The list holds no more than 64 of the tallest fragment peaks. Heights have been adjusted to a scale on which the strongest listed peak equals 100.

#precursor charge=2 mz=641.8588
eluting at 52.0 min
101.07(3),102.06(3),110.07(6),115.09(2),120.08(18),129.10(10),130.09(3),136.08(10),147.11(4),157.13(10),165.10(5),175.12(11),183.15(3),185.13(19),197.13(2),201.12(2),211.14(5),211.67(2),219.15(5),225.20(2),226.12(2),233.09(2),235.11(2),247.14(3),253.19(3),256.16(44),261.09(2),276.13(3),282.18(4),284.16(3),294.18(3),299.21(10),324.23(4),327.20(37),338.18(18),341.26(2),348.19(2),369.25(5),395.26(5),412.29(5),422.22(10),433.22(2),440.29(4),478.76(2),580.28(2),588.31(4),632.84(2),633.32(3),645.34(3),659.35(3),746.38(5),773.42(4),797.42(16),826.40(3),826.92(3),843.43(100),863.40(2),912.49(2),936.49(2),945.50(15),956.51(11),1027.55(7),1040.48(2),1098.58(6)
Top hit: ALAALPSAGS(fo)LQR (fairly confident, 85%)
Error: -0.8 ppm
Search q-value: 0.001
Protein match: Protein scribble homolog (Scrib, Q80U72)
Organism: Mus musculus
Measured neutral mass: 1281.703 Da
Fragment ions: 843.43 is y8, 256.16 is b3, 327.20 is b4, 185.13 is b2, 175.12 is y1, 956.51 is y9, 157.13 is a2, 422.22 is y8++, 299.21 is a4, 1027.55 is y10, 1098.58 is y11, 369.25 is internal LAAL, 746.38 is y7, 412.29 is a5, 211.14 is internal LP, 440.29 is b5, 282.18 is internal ALP, 588.31 is y5, 826.40 is y8-NH3, 659.35 is y6, 101.07 is imm. Q, 183.15 is internal LP-CO, 478.76 is y9++

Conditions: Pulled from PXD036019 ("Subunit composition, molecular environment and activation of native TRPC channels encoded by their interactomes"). Organisms in this study: Mus musculus and Rattus norvegicus. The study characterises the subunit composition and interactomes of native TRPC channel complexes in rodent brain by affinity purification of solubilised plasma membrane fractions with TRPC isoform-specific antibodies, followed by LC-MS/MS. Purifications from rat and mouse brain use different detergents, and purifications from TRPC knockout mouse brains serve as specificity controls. The sample: material: brain plasma membrane-enriched fraction; genotype: TRPC1 knockout; treatment: affinity purification with anti-TRPC1 antibodies (1A+1B); extract: solubilised in ComplexioLyte CL-91. Digestion: trypsin.